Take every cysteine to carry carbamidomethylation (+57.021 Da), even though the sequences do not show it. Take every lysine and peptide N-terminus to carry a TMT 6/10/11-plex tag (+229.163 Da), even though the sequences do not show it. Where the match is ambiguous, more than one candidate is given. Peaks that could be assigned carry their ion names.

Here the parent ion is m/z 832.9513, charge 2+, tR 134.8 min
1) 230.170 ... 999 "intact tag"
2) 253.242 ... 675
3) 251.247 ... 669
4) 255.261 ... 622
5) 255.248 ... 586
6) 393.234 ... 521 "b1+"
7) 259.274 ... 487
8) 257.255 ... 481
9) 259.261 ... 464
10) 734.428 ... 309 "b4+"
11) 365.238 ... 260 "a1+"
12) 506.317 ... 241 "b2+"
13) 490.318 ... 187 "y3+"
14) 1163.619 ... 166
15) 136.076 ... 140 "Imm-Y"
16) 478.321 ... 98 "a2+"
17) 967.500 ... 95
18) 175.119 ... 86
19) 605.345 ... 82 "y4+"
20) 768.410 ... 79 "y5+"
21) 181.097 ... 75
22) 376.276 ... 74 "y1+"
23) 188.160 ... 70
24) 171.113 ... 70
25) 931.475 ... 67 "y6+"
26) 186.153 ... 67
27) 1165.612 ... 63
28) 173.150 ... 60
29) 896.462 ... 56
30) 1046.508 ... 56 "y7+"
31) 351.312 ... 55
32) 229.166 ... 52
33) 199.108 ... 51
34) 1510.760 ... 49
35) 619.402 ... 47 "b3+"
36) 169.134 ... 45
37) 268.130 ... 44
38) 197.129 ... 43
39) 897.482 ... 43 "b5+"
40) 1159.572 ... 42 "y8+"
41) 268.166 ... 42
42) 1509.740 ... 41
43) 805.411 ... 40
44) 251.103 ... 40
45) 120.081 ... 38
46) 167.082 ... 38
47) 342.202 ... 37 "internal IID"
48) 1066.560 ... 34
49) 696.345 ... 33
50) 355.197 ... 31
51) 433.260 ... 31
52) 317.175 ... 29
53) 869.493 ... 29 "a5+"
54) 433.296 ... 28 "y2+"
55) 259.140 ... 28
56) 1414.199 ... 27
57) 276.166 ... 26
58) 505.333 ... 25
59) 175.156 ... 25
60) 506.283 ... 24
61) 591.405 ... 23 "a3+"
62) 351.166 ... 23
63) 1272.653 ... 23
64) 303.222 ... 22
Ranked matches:
#1 YIIDYYDGGK: secure
Modifications: only the fixed ones
Theoretical neutral mass: 1663.8863 Da
Matched intensity: 37%
Cleavages seen: 9 of 9
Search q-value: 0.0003
Stretches of unproven order: none

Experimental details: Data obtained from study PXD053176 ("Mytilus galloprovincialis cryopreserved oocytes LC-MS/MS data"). Origin (species): Mytilus galloprovincialis. Sample details: material: oocytes; multiplexed conditions: seawater control, DMSO 1.5 M, ethylene glycol 1.5 M, each cryoprotectant with flash freezing or monitored slow freezing; fraction: 4. The enzyme used for digestion was trypsin. Instrument | LTQ Orbitrap Elite.